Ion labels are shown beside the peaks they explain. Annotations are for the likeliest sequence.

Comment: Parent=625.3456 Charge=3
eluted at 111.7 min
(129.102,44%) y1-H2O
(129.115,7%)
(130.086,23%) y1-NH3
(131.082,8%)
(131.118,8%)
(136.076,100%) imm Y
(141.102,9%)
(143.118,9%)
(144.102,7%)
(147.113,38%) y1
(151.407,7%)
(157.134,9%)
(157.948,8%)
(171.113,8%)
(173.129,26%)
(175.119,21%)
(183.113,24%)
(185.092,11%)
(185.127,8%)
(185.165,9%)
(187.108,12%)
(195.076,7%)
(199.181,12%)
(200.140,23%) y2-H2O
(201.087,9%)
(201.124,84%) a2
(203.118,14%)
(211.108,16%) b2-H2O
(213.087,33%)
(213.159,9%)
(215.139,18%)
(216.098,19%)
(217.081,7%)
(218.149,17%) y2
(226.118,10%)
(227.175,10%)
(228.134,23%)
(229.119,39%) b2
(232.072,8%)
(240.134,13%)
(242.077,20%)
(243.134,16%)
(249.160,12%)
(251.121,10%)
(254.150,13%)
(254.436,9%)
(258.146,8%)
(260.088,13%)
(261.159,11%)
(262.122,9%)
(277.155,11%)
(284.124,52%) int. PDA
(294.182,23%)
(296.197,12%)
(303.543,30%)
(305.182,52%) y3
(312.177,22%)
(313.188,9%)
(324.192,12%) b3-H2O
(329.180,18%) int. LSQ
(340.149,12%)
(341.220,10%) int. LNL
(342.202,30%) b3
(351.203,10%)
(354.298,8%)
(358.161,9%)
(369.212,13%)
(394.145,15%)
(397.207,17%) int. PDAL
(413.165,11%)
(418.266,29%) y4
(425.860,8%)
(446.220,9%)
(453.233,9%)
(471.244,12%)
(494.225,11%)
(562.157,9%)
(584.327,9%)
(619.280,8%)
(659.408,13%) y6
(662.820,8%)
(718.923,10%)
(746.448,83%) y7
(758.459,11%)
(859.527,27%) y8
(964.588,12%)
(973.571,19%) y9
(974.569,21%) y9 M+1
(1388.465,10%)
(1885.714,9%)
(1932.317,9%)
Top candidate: EVLYPDALNLSQLLSAK (confidence 99%)
Modifications: none; Monoisotopic mass: 1873.0197 Da; Explained intensity: 48%; Backbone bonds with an ion: 10 of 16; Observed mass: 1873.015 Da; Stretches of unproven order: E1-V2, Y4-L8, Q12-L13

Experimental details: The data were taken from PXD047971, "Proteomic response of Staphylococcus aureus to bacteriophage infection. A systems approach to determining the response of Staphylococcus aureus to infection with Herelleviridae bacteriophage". Organism: Staphylococcus aureus. The peptides result from digestion with trypsin. Tandem mass spectra were obtained on Q Exactive HF.